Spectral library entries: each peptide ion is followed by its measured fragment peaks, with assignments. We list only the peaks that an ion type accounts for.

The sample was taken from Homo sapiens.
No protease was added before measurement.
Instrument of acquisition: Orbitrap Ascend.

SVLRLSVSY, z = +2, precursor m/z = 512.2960
[136.076,35%] Y immonium
[159.113,39%] a2
[182.081,59%] y1
[187.108,9%] b2
[251.103,9%] y2-H2O
[269.113,57%] y2
[456.293,7%] b4
[638.399,7%] b6-H2O
[656.410,37%] b6
[724.400,8%] y6
[727.482,57%] a7
[755.478,100%] b7
[814.516,9%] a8
[824.501,23%] b8-H2O
[837.483,66%] y7
[842.510,84%] b8
Estimated confidence: high

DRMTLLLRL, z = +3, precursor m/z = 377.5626
[199.181,6%] LL-CO internal
[227.175,2%] LL internal
[255.109,18%] b2-NH3
[270.193,5%] y2-H2O
[271.177,11%] y2-NH3
[272.136,18%] b2
[288.204,37%] y2
[375.182,4%] a3
[383.277,3%] y3-H2O
[384.260,3%] y3-NH3
[401.288,100%] y3
[403.176,11%] b3
[476.229,19%] a4
[486.214,29%] b4-H2O
[504.224,58%] b4
[514.372,95%] y4
[589.314,31%] a5
[599.297,4%] b5-H2O
[617.309,37%] b5
[627.456,10%] y5
[730.393,3%] b6
Estimated confidence: high

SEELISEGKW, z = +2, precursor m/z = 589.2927
[159.092,22%] W immonium
[189.088,51%] a2
[205.097,15%] y1
[217.082,44%] b2
[346.124,48%] b3
[390.214,17%] y3
[459.209,35%] b4
[519.260,16%] y4
[606.288,100%] y5
[719.376,59%] y6
[832.455,25%] y7
[961.502,31%] y8
Estimated confidence: high

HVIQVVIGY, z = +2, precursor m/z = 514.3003
[136.076,82%] Y immonium
[182.081,70%] y1
[239.102,45%] y2
[478.276,21%] b4
[577.347,98%] b5
[676.415,100%] b6
[789.501,22%] b7
Estimated confidence: high